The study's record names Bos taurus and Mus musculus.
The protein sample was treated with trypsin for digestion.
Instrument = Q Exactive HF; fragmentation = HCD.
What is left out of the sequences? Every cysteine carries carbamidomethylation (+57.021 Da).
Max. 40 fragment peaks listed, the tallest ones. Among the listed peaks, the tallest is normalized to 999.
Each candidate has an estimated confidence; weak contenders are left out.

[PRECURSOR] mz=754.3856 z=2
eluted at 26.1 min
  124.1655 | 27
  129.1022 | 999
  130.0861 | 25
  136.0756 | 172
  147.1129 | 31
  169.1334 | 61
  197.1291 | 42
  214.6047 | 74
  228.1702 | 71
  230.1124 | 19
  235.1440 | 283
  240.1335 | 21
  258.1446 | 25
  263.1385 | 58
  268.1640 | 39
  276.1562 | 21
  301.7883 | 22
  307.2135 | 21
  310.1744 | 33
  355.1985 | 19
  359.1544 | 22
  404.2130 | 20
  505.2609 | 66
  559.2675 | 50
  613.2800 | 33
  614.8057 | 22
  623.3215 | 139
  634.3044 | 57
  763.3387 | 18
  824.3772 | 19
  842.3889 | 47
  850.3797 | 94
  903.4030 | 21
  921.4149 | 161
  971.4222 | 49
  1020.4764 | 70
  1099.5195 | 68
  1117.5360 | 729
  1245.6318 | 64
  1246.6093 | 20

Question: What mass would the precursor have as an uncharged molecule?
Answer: In daltons, 1506.757, from (m/z − 1.00728) × 2.

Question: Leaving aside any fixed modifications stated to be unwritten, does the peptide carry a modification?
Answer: No modification to report.

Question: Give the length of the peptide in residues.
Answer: Peptide length = 13 residues.

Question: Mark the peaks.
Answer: 147.1129 (y1); 276.1562 (y2); 404.2130 (y3); 505.2609 (y4); 634.3044 (y5); 763.3387 (y6); 850.3797 (y7); 921.4149 (y8); 1020.4764 (y9); 1117.5360 (y10); 559.2675 (y10^2); 1245.6318 (y11); 623.3215 (y11^2); 263.1385 (b2); 129.1022 (y1-H2O); 130.0861 (y1-NH3); 258.1446 (y2-H2O); 903.4030 (y8-H2O); 1099.5195 (y10-H2O); 614.8057 (y11-NH3^2); 235.1440 (a2); 169.1334 (int PV-CO); 197.1291 (int PV); 228.1702 (int VK); 230.1124 (int TQ); 268.1640 (int PVA); 355.1985 (int PVAS); 359.1544 (int ETQ); 613.2800 (int PVASEE); 136.0756 (Y immonium)

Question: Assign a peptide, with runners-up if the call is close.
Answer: YVKPVASEETQEK [99%]

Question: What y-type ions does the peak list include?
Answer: y1, y2, y3, y4, y5, y6, y7, y8, y9, y10 and y11.

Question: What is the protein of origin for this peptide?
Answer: S-arrestin (Sag, P20443, Mus musculus), residues 256 to 268.

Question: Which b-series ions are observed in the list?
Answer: b2.

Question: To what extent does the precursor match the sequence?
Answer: Using the theoretical m/z of 754.3856, one obtains an error of 0.0 ppm.